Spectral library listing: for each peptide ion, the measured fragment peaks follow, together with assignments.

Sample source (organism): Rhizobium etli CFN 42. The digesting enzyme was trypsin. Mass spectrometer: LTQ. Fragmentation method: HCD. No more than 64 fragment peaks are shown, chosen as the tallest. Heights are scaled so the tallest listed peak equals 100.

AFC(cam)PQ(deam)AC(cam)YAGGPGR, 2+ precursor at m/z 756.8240
	115.087 [6]
	120.081 [8] (immonium F)
	129.111 [31]
	133.044 [36] (immonium C(cam))
	136.076 [5] (immonium Y)
	175.120 [22] (y1)
	178.259 [71]
	178.270 [40]
	183.150 [9]
	191.119 [13] (a2)
	199.145 [6]
	211.145 [5]
	219.114 [14] (b2)
	235.108 [3]
	243.190 [12]
	245.170 [5]
	267.117 [9]
	271.186 [29]
	298.141 [3] (internal-PQ(deam)A)
	302.193 [3]
	372.233 [5]
	374.213 [6]
	379.145 [15] (b3)
	400.228 [27]
	443.239 [10] (y5)
	471.265 [25]
	514.275 [11] (y6)
	522.313 [6]
	526.280 [42]
	567.758 [17] (y11^2)
	609.777 [15]
	638.767 [7]
	641.307 [7]
	645.380 [14]
	647.772 [15] (y12^2)
	677.340 [8] (y7)
	806.346 [5]
	837.369 [15] (y8)
	870.446 [6]
	875.526 [11]
	884.391 [6]
	908.406 [21] (y9)
	944.409 [6]
	946.562 [5]
	1008.406 [19]
	1014.978 [3]
	1015.476 [9]
	1036.493 [3]
	1037.455 [8] (y10)
	1042.611 [8]
	1043.615 [100]
	1067.542 [6]
	1114.507 [3]
	1114.652 [41]
	1121.493 [3]
	1134.504 [99] (y11)
	1154.556 [6]
	1202.551 [6]
	1218.550 [5]
	1225.694 [6]
	1243.694 [44]
	1261.631 [3]
	1267.763 [3]
	1294.531 [8] (y12)
Confidence: near certain, 99%

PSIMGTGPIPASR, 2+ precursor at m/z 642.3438
	110.072 [5]
	120.081 [4]
	129.111 [62]
	136.076 [5]
	146.137 [8]
	157.098 [8] (a2)
	159.092 [8]
	167.082 [14] (b2-H2O)
	173.129 [4] (internal-SI-CO)
	175.120 [16] (y1)
	178.263 [24]
	185.093 [34] (b2)
	187.145 [7]
	191.159 [41]
	200.140 [4]
	201.124 [6] (internal-SI)
	215.140 [5]
	217.138 [4]
	230.115 [4]
	253.098 [9]
	280.167 [31] (b3-H2O)
	298.177 [43] (b3)
	303.178 [4]
	330.230 [8]
	334.123 [7]
	347.257 [34]
	353.219 [4]
	401.223 [9] (a4)
	429.219 [8] (b4)
	430.243 [38] (y4)
	436.746 [4]
	468.245 [10]
	468.745 [26]
	555.310 [5]
	569.277 [5] (b6-H2O)
	606.305 [6]
	608.287 [4]
	620.360 [4]
	626.298 [4] (b7-H2O)
	633.340 [10] (parent-H2O^2)
	640.381 [26] (y6)
	653.294 [5]
	691.390 [5]
	697.402 [44] (y7)
	721.331 [7]
	798.451 [26] (y8)
	809.382 [4]
	826.453 [4] (a9)
	836.464 [4]
	837.472 [14]
	850.375 [9]
	854.451 [5] (b9)
	855.471 [100] (y9)
	871.482 [34]
	872.484 [68]
	935.480 [33]
	936.483 [91]
	949.445 [19]
	968.503 [6] (y10-H2O)
	986.512 [85] (y10)
	1053.526 [5]
	1056.516 [6]
	1099.598 [21] (y11)
	1186.631 [21] (y12)
Confidence: near certain, 99%

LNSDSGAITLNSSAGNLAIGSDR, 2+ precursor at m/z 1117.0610
	129.111 [10]
	175.120 [25] (y1)
	178.266 [32]
	183.114 [6]
	200.140 [3] (a2)
	202.083 [7] (internal-NS)
	216.099 [8] (internal-SGA)
	228.135 [13] (b2)
	290.147 [3] (y2)
	315.168 [6] (b3)
	329.182 [3] (internal-TLN)
	331.126 [8] (internal-DSGA)
	377.180 [6] (y3)
	400.147 [11]
	418.158 [7]
	430.196 [3] (b4)
	434.201 [59] (y4)
	444.212 [3]
	497.168 [6]
	513.233 [7]
	514.192 [3]
	515.176 [14]
	531.242 [5]
	532.202 [10]
	547.286 [23] (y5)
	600.265 [8]
	610.252 [9]
	617.293 [3] (a7)
	618.325 [25] (y6)
	627.276 [14] (b7-H2O)
	628.258 [18] (b7-NH3)
	632.290 [2]
	645.286 [19] (b7)
	713.352 [7]
	728.323 [3]
	731.409 [8] (y7)
	741.347 [3] (b8-NH3)
	758.373 [7] (b8)
	823.396 [3]
	824.383 [7]
	841.411 [7] (b9-H2O)
	842.402 [8]
	845.450 [3] (y8)
	859.423 [6] (b9)
	902.472 [27] (y9)
	954.492 [3] (b10-H2O)
	973.510 [21] (y10)
	1045.491 [13]
	1060.544 [32] (y11)
	1147.574 [41] (y12)
	1244.602 [11] (y13-NH3)
	1261.617 [78] (y13)
	1264.656 [7]
	1357.677 [6] (y14-NH3)
	1374.707 [40] (y14)
	1431.726 [6]
	1457.746 [7] (y15-H2O)
	1458.725 [11] (y15-NH3)
	1475.751 [100] (y15)
	1545.713 [3]
	1588.835 [24] (y16)
	1659.875 [7] (y17)
	1716.884 [6] (y18)
	1717.901 [8] (y18 13C)
Confidence: near certain, 99%